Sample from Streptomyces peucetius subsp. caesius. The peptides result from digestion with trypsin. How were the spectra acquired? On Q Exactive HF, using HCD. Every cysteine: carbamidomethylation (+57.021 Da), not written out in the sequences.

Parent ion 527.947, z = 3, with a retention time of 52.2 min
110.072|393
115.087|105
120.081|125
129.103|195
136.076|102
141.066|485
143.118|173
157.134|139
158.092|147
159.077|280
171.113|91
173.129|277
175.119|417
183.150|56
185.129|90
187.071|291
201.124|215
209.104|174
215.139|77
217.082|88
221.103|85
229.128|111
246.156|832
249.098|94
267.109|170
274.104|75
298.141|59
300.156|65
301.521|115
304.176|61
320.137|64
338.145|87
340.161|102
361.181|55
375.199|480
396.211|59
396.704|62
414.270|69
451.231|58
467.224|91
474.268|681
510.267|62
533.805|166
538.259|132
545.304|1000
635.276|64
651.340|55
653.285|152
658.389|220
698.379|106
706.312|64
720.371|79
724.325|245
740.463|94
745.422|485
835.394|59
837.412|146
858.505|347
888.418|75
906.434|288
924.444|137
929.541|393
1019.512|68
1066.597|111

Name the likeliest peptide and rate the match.
ADSLEHALSLAVEAR
Est. probability: 0.99

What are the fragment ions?
immonium H (110.072) | int(AV-CO) (143.118) | int(AL-CO) (157.134) | y1-NH3 (158.092) | a2 (159.077) | int(AV) (171.113) | int(SL-CO) (173.129) | y1 (175.119) | int(AL) (185.129) | b2 (187.071) | int(SL) (201.124) | int(HA) (209.104) | y2-NH3 (229.128) | y2 (246.156) | int(EH-H2O) (249.098) | int(EH) (267.109) | b3 (274.104) | int(AVE) (300.156) | int(EHA-H2O) (320.137) | int(EHA) (338.145) | y3 (375.199) | int(LEHA) (451.231) | int(SLEH) (467.224) | y4 (474.268) | b10-H2O++ (510.267) | y10++ (533.805) | y5 (545.304) | b6-H2O (635.276) | b6 (653.285) | y6 (658.389) | y13++ (698.379) | b7-H2O (706.312) | b7 (724.325) | y7 (745.422) | b8 (837.412) | y8 (858.505) | b9-H2O (906.434) | b9 (924.444) | y9 (929.541) | b10-H2O (1019.512) | y10 (1066.597)

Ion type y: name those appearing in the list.
y1, y2, y3, y4, y5, y6, y7, y8, y9, y10 and y13.